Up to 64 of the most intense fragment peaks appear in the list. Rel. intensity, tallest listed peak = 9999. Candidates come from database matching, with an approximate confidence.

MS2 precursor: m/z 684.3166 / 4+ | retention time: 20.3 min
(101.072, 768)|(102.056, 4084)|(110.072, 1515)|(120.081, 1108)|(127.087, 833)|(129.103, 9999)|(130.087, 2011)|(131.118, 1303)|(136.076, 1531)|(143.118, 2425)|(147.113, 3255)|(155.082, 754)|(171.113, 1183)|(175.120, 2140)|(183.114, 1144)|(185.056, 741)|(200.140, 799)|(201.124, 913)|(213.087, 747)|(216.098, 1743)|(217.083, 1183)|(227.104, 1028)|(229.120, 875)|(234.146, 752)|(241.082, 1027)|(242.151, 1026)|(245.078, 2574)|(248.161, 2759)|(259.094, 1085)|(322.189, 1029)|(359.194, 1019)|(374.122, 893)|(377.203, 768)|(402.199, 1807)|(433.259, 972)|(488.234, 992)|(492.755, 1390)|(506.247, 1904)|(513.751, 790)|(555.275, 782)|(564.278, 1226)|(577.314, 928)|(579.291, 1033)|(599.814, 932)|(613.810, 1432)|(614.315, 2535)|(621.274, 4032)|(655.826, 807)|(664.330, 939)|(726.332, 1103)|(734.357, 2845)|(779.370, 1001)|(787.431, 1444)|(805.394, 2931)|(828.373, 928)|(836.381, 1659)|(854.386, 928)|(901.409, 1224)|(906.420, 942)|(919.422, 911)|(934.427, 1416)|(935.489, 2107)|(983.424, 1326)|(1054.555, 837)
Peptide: KASN(deam)GNARPETVTNDDEEALDEETK
Assignment confidence: 95%
Also possible: none
PTMs: deamidation on N4; Elemental formula: C109H176N32O50; Calculated mass: 2733.2213 Da; Matched intensity: 49%; Bonds covered: 14 of 24; Protein: RNA-binding protein 25 (RBM25, P49756); Stretches of unproven order: K1-A2, S3-N4, G5-E10, N14-D16
Labelled peaks: y1-H2O 129.10, E immonium 102.06, y5 621.27, y1 147.11, y7 805.39, y6 734.36, y2 248.16, y1-NH3 130.09, y4 506.25, b4 402.20, b16^2 836.38, b12^2 613.81, b11^2 564.28, b2-NH3 183.11, y3-H2O 359.19, y4-H2O 488.23, b13^2 664.33, internal-DEE 374.12, b13-NH3^2 655.83, b2 200.14, b10^2 513.75, b11-H2O^2 555.28, y3 377.20

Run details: The sample comes from Homo sapiens. Sample conditions: strain: HUVEC (primary human umbilical vein endothelial cells); material: endothelial cells; treatment: interleukin 1-beta; extract: nuclear protein fraction; method: label-free DDA, Q Exactive. Cleavage enzyme: trypsin. The technique used to fragment the peptides was HCD.